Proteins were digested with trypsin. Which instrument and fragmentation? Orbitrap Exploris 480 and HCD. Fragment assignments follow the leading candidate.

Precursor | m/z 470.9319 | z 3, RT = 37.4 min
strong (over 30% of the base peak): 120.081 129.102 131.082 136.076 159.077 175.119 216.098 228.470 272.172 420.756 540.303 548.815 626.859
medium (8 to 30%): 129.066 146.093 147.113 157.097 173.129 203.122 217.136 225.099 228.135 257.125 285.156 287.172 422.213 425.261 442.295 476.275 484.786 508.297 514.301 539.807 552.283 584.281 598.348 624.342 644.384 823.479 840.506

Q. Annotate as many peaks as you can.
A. 175.119: y1 +R, 840.506: y7, 420.756: y7(2+), 484.786: y8(2+) +Q, 548.815: y9(2+) +Q, 598.348: y10(2+) +V, 626.859: y11(2+) +G, 159.077: b2 +SA, 216.098: b3 +G, 823.479: y7-NH3, 476.275: y8-NH3(2+), 539.807: y9-H2O(2+), 540.303: y9-NH3(2+), 131.082: a2, 129.066: internal-AG, 129.102: internal-GV-CO, 157.097: internal-GV, 228.135: internal-VQ, 257.125: internal-QQ, 285.156: internal-GVQ

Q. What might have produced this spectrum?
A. SAGVQQPALLRDR
Estimated confidence: 99%

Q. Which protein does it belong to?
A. Zinc finger protein 536 (ZNF536, O15090), residues 732 to 744.

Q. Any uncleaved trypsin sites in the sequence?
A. 1 missed, following R11.

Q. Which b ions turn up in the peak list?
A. b2 and b3.

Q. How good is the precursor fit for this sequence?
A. Calculation gives m/z 470.9319, hence an error of 0.0 ppm.